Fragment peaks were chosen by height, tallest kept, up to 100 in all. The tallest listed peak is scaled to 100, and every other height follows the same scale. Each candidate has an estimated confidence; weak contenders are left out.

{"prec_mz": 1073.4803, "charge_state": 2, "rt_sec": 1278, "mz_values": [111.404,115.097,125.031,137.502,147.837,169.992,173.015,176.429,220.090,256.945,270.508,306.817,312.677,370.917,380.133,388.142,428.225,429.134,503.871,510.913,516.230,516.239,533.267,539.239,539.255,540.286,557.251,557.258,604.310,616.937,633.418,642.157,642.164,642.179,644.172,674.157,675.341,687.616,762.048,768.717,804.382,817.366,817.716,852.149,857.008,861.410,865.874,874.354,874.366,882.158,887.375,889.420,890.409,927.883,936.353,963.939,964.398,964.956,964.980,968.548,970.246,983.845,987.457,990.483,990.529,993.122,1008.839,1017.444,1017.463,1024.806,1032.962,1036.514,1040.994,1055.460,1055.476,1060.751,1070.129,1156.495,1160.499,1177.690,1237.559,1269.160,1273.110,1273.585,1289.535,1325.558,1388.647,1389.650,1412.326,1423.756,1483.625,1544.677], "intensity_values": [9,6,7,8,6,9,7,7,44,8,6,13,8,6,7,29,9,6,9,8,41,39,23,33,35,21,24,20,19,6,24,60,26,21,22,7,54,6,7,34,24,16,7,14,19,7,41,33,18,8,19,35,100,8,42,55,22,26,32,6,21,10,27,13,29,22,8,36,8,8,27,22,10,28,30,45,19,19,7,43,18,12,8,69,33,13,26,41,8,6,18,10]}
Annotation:
220.090  y2+
533.267  y5+
604.310  y6+
675.341  y7+
804.382  y8+
990.483  y10+
1273.585  y13+
557.258  b5+
1156.495  b12+
963.939  b20++
388.142  y4-NH3+
516.239  y5-NH3+
539.239  b5-H2O+
1325.558  b14-NH3+
Call: [+42.0106]-AENSLSDGGPADSVEAAKNASN
ID confidence: 90%
Other possibilities: -
PTMs: acetylation on the N-terminus
Molecular formula: C85H136N26O39
Calculated monoisotopic mass: 2144.9458 Da
Mass error: +0.1 ppm
Share of listed intensity explained: 23%
From protein: Nucleosome assembly protein 1-like 4 (Nap1l4, Q78ZA7)
Protein positions: 2-23
Taxon: Mus musculus
Neutral mass: 2144.946 Da

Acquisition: Sample from Mus musculus. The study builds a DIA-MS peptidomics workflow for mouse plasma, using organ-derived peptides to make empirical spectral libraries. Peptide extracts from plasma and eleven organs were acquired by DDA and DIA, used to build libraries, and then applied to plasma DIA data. Experimental condition: material: liver; extract: endogenous peptide extract. The samples were not digested with a protease. Mass spectrometer: timsTOF HT.